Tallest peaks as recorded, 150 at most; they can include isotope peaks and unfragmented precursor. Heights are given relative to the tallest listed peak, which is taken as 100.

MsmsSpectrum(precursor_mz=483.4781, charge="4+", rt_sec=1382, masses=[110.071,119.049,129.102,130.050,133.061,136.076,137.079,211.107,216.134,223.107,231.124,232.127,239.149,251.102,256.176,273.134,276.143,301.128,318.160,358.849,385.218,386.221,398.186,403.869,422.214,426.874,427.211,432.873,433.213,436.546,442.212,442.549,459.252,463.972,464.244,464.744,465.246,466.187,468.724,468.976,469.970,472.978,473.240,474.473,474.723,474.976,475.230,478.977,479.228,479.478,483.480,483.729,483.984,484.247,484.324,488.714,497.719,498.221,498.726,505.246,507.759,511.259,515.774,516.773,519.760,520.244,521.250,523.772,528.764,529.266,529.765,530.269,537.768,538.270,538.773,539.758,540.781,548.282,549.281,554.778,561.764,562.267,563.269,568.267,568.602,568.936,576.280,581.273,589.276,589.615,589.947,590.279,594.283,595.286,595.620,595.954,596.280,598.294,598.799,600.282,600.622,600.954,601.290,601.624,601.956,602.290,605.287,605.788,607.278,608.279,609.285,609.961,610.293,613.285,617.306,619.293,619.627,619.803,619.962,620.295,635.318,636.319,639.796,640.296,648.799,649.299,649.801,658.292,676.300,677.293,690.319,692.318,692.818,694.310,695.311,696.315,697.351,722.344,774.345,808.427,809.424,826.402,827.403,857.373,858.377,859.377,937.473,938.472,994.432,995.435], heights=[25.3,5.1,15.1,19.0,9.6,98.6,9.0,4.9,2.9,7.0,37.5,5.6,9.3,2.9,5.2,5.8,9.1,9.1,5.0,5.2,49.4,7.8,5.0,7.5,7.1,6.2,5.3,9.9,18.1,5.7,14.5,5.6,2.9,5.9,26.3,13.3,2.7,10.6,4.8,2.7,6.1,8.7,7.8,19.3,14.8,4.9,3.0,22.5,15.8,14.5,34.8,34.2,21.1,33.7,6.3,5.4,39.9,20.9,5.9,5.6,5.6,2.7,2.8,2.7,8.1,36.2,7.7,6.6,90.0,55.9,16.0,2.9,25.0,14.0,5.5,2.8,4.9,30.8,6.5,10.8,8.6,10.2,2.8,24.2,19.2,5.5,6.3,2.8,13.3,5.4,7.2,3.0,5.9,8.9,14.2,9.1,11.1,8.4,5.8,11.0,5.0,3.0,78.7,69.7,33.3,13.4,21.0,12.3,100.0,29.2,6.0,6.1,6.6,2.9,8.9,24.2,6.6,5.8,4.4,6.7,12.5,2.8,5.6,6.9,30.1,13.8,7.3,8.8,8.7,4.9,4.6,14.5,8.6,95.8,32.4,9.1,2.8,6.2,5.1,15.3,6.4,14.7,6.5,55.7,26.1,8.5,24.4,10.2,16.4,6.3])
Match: [Acetyl]-SVRYSSSKHYSSSRSGGG [confident]
Mods: acetylation on the N-terminus
Elemental formula: C79H123N27O30
Calculated monoisotopic mass: 1929.8929 Da
Precursor mass error: -5.0 ppm
Backbone bonds with an ion: 15 of 17
Protein: Keratin, type I cytoskeletal 10 (KRT10, P13645)
Residues: 2-19
Neutral mass: 1929.883 Da
Residues whose order the peaks leave open: R14-S15
Annotated peaks: Imm-H = 110.07, b1 = 130.05, y2 = 133.06, Imm-Y = 136.08, Imm-Y isotope = 137.08, b2-H2O = 211.11, int(SK) = 216.13, int(YS-CO) = 223.11, int(YS) = 251.10, int(VR) = 256.18, int(HY-CO) = 273.13, int(HY) = 301.13, b5++ = 318.16, b9+++ = 358.85, b3 = 385.22, b3 isotope = 386.22, y13+++ = 432.87, y5 = 433.21, b11+++ = 442.21, b11+++ isotope = 442.55, prec-H2O++++ = 478.98, prec-NH3++++ = 479.23, prec-NH3++++ isotope = 479.48, prec++++ = 483.48, prec++++ isotope = 483.73, prec++++ 2nd isotope = 483.98, y10-H2O++ = 488.71, y10++ = 497.72, y10++ isotope = 498.22, y10++ 2nd isotope = 498.73, y6 = 520.24, y6 isotope = 521.25, b9-H2O++ = 528.76, b9-H2O++ isotope = 529.27, b9-H2O++ 2nd isotope = 529.77, b9-H2O++ 3rd isotope = 530.27, b9++ = 537.77, b9++ isotope = 538.27, b9++ 2nd isotope = 538.77, b4 = 548.28, b4 isotope = 549.28, y11++ = 561.76, y11++ isotope = 562.27, y16+++ = 568.27, y16+++ isotope = 568.60, y16+++ 2nd isotope = 568.94, b15+++ = 581.27, y12-H2O++ = 596.28, b16+++ = 600.28, b16+++ isotope = 600.62, b16+++ 2nd isotope = 600.95, y17+++ = 601.29, y17+++ isotope = 601.62, y17+++ 2nd isotope = 601.96, y17+++ 3rd isotope = 602.29, y12++ = 605.29, y12++ isotope = 605.79, y7 = 607.28, y7 isotope = 608.28, y7 2nd isotope = 609.29, b5-H2O = 617.31, b10++ = 619.29, b5 = 635.32, b5 isotope = 636.32, y13-H2O++ = 639.80, y13-H2O++ isotope = 640.30, y13++ = 648.80, y13++ isotope = 649.30, y13++ 2nd isotope = 649.80, y8-H2O = 676.30, y14++ = 692.32, y14++ isotope = 692.82, y8 = 694.31, y8 isotope = 695.31, y8 2nd isotope = 696.32, b6 = 722.34, y9 = 857.37, y9 isotope = 858.38, y9 2nd isotope = 859.38, b8 = 937.47, b8 isotope = 938.47, y10 = 994.43, y10 isotope = 995.44

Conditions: The sample was prepared from Homo sapiens. Note that fragmentation was by HCD.